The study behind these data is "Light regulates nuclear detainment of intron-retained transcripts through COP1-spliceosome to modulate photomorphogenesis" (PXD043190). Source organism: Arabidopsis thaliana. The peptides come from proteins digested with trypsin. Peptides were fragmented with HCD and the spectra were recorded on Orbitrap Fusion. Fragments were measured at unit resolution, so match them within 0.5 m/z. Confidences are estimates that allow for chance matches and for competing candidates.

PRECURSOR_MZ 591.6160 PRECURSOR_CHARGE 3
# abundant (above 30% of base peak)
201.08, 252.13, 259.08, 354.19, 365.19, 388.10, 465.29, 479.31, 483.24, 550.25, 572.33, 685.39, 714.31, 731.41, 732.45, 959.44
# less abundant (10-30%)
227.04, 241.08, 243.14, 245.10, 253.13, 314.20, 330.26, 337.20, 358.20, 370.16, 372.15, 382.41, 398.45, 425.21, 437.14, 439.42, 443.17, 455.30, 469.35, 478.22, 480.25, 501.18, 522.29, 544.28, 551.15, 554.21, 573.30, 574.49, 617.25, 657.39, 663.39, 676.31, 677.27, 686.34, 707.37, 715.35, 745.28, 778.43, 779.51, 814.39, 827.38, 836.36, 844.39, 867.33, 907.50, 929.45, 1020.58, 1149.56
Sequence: ALEEEIEDIGGHLNAY
Confidence: very strong, 99%
Error: -0.2 ppm
Intensity explained: 40%
Cleavages seen: 10 of 15
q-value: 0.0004
Measured neutral mass: 1771.826 Da
Termini: one end was not made by the enzyme
Order not fixed by the main ion series: A1-E3, H12-N14, A15-Y16
Ions assigned: [(253.13, "y2"), (617.25, "y5"), (731.41, "y7"), (844.39, "y8"), (959.44, "y9"), (314.20, "b3"), (443.17, "b4"), (572.33, "b5"), (685.39, "b6"), (814.39, "b7"), (929.45, "b8"), (465.29, "b8(2+)"), (550.25, "b10(2+)"), (714.31, "y7-NH3"), (425.21, "b4-H2O"), (573.30, "b5 M+1"), (686.34, "b6 M+1"), (715.35, "y7-NH3 M+1"), (732.45, "y7 M+1")]